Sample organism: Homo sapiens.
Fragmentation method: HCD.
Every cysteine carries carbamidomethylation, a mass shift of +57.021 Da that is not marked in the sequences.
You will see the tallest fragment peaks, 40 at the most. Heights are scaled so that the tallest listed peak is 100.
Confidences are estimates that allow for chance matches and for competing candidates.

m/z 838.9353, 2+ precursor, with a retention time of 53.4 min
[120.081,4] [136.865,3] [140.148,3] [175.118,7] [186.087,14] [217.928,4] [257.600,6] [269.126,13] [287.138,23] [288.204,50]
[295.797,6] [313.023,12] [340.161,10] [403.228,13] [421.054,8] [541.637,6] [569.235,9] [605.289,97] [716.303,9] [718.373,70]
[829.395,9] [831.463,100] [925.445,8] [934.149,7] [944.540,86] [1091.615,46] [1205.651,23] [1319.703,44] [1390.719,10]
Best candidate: ANTANNFLLISDDLR (near certain, 99%)
Modifications: none
Chemical formula: C72H117N21O25
Calculated mass: 1675.8529 Da
Precursor mass error: +1.8 ppm
Bonds covered: 12 of 14
From protein: Ret finger protein-like 2 (RFPL2, O75678)
Organism: Homo sapiens
Precursor neutral mass: 1675.856 Da
Order taken from the database: A1-N2, S11-D12
Fragment annotation: F immonium at 120.081; y1+ at 175.118; b2+ at 186.087; b3-H2O+ at 269.126; b3+ at 287.138; y2+ at 288.204; b4-H2O+ at 340.161; y3+ at 403.228; b6-NH3+ at 569.235; y5+ at 605.289; b7-NH3+ at 716.303; y6+ at 718.373; b8-NH3+ at 829.395; y7+ at 831.463; y8+ at 944.540; y9+ at 1091.615; y10+ at 1205.651; y11+ at 1319.703; y12+ at 1390.719